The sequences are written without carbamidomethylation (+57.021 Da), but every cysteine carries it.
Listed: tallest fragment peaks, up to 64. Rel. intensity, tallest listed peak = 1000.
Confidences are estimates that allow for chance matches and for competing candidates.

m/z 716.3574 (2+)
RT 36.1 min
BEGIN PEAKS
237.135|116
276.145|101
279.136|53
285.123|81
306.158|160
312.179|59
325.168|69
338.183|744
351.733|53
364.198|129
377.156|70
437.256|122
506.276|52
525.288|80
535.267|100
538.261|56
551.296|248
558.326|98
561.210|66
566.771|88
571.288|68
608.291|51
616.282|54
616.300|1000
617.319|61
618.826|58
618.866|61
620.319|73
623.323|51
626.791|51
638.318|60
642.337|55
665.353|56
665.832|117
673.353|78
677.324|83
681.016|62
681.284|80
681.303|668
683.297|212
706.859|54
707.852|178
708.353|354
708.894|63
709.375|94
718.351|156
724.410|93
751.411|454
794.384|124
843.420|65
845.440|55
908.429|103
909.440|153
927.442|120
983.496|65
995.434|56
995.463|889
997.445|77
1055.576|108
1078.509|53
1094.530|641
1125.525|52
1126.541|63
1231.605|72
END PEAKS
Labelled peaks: 306.158 -> y2 | 681.303 -> y5 | 794.384 -> y6 | 908.429 -> y7 | 995.463 -> y8 | 1094.530 -> y9 | 616.300 -> y10++ | 665.832 -> y11++ | 338.183 -> b3 | 437.256 -> b4 | 751.411 -> b7 | 1126.541 -> b10 | 620.319 -> b6-H2O | 707.852 -> p-NH3++ | 237.135 -> int VH
Peptide matches:
#1 TVHVSNIPYDMR (99%)
Molecular formula: C62H98N18O19S; Calculated mass: 1430.6976 Da; Explained intensity: 56%; Bonds covered: 8 of 11; Precursor neutral mass: 1430.700 Da; Order taken from the database: P8-D10, M11-R12

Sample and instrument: Derived from Adineta vaga. For digestion, trypsin was used. Data were collected on timsTOF Pro.